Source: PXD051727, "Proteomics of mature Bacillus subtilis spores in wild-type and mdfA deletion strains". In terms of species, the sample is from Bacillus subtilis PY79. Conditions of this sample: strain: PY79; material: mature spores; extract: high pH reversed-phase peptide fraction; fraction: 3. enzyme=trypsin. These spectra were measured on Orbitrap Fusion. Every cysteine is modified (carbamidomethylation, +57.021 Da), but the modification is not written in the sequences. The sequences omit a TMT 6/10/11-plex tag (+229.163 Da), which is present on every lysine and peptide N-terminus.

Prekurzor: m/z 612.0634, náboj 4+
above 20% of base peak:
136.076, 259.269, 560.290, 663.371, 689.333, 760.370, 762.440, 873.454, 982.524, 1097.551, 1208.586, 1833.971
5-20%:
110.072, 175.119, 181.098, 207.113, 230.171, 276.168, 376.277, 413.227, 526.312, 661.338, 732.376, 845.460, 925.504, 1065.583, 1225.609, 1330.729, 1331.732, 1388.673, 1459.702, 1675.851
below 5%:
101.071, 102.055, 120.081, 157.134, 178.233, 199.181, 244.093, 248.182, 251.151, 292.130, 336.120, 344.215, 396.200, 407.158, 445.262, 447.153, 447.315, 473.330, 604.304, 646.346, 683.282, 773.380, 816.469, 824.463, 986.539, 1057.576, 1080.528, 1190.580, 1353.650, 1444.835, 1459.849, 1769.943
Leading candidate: NTDEALLAYQN(deam)GYVHLHTR
Confidence: 99%
Modified residues: deamidation on N11
Error: -1.7 ppm
Intensity explained: 79%
Backbone bonds with an ion: 18 of 18
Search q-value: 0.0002
Protein match: DNA-directed RNA polymerase subunit beta' (rpoC, P37871)
Organism: Bacillus subtilis
Residues the ladder does not order: none
Peak assignments: 760.370 -> b5+, 689.333 -> b4+, 873.454 -> b6+, 663.371 -> y5+, 1097.551 -> y9+, 136.076 -> imm(Y), 982.524 -> y8+, 560.290 -> b3+, 1208.586 -> y10-NH3+, 762.440 -> y6+, 526.312 -> y4+, 413.227 -> y3+, 1225.609 -> y10+, 230.171 -> cleaved tag, 732.376 -> a5+, 1388.673 -> y11+, 845.460 -> a6+, 175.119 -> y1+, 661.338 -> a4+, 110.072 -> imm(H), 1459.702 -> y12+, 925.504 -> y7+, 276.168 -> y2+, 292.130 -> YQ internal, 445.262 -> b2+, 986.539 -> b7+, 604.304 -> y10-H2O++, 244.093 -> QN(deam) internal, 101.071 -> imm(Q), 344.215 -> b1+, 251.151 -> HL internal, 407.158 -> YQN(deam) internal, 1080.528 -> y9-NH3+, 396.200 -> y3-NH3+, 102.055 -> imm(E), 336.120 -> N(deam)GY internal, 646.346 -> y5-NH3+, 1057.576 -> b8+